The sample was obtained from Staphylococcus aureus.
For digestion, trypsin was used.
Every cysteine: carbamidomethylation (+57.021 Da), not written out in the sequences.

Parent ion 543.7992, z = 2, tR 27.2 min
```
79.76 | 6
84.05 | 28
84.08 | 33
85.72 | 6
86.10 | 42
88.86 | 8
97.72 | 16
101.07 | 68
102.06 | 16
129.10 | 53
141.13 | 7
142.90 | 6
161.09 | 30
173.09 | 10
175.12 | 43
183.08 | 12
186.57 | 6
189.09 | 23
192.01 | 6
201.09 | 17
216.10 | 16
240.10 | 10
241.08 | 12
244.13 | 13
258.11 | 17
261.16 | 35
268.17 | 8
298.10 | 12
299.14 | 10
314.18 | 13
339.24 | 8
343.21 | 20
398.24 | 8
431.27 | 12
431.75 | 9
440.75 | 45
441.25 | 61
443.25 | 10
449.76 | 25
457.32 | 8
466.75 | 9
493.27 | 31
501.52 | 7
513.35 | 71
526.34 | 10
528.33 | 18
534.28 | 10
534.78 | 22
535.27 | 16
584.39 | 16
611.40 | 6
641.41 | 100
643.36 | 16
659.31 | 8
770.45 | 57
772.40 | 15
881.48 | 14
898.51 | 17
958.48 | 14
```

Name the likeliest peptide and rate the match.
TSQEGAPLKR
Estimated confidence: confident, 99%
Close rivals: none found

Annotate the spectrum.
84.05 (immonium E-H2O); 84.08 (immonium K-NH3); 86.10 (immonium L/I); 101.07 (immonium Q); 102.06 (immonium E); 161.09 (a(2)+); 175.12 (y(1)+); 189.09 (b(2)+); 216.10 (internal-SQ); 240.10 (internal-QE-H2O); 258.11 (internal-QE); 299.14 (b(3)-H2O+); 339.24 (internal-PLK); 440.75 (y(8)-H2O++); 441.25 (y(8)-NH3++); 449.76 (y(8)++); 493.27 (y(9)++); 513.35 (y(4)+); 584.39 (y(5)+); 641.41 (y(6)+); 770.45 (y(7)+); 881.48 (y(8)-NH3+); 898.51 (y(8)+)

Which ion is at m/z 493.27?
The peak at m/z 493.27 is y(9)++: the last 9 residues (SQEGAPLKR), charge 2+.